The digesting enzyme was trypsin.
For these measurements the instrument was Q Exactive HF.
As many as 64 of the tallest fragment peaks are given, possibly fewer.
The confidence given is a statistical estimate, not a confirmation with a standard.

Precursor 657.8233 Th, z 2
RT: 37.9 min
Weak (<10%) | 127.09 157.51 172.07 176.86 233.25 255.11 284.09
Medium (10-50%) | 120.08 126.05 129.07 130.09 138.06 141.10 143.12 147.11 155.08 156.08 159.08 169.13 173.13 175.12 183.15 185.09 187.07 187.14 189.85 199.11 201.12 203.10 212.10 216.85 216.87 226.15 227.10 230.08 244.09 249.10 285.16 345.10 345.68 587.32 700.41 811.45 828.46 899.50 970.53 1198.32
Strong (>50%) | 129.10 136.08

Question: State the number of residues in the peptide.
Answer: Length: 12 residues.

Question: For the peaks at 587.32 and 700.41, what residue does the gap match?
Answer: Gap: 113.09 | Match: leucine or isoleucine (L/I) | Residue mass: 113.08

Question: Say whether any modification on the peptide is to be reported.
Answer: No, there is none to report.

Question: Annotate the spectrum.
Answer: y1+ 175.12, y5+ 587.32, y6+ 700.41, y7+ 828.46, y8+ 899.50, y9+ 970.53, b2+ 230.08, b3+ 345.10, y7-NH3+ 811.45, int(LGN) 285.16

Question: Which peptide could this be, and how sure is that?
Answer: DNDAAQLGNQLR
P(correct): 0.99

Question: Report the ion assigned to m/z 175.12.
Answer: At m/z 175.12: y1+, corresponding to the last residue (R), charge 1+.

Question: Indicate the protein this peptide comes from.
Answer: 6-hydroxy-D-nicotine oxidase (ALT_2605, A0AAN4T8Y5, Aspergillus lentulus), residues 437 to 448 (not unique: other genes encoding it, 3).

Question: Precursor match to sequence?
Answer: Compared with the calculated m/z (657.8235), the error amounts to -0.3 ppm.

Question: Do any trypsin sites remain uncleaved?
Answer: No, none.